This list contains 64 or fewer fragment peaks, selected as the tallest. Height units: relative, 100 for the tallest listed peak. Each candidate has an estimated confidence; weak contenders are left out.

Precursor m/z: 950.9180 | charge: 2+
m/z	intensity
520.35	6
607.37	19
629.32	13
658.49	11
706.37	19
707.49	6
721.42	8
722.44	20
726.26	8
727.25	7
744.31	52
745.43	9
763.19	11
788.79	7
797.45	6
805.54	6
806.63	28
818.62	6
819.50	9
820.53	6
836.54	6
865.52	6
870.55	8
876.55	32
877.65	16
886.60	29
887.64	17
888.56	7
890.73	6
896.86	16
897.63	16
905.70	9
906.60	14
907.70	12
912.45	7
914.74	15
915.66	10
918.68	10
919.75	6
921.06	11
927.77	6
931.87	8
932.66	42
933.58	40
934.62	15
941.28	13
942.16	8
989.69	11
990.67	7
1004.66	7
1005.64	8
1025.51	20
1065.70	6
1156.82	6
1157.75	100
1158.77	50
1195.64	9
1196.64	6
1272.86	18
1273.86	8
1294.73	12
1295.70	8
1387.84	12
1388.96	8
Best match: C(pam)DSHDDPALGLVSGQC(cam)R (confidence 70%)
Observed mass: 1899.821 Da
Peak annotations:
mz,ion
1157.75,y(11)
744.31,b(6)
1158.77,y(11) 13C
876.55,y(8)
806.63,y(15)(2+)
1025.51,b(9)
607.37,y(5)
706.37,y(6)
1272.86,y(12)
877.65,y(8) 13C
629.32,b(5)
1294.73,b(12)
1387.84,y(13)
989.69,y(9)
763.19,y(14)(2+)
1195.64,b(11)
745.43,b(6) 13C
819.50,y(7)
1388.96,y(13) 13C
726.26,b(6)-18
1295.70,b(12) 13C
1273.86,y(12) 13C
912.45,b(8)
990.67,y(9) 13C
520.35,y(4)
707.49,y(6) 13C
797.45,y(15)-18(2+)
820.53,y(7) 13C
1196.64,b(11) 13C

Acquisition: The sample derives from Homo sapiens. Recorded for this sample: material: carotid atherosclerotic plaque tissue; clinical group: carotid atherosclerosis; method: SDS-PAGE in-gel tryptic digest, label-free LC-MS/MS; fraction: gel band 2. For digestion, trypsin was used. MS2 fragmentation method: CID. Fragment tolerance: 0.5 m/z.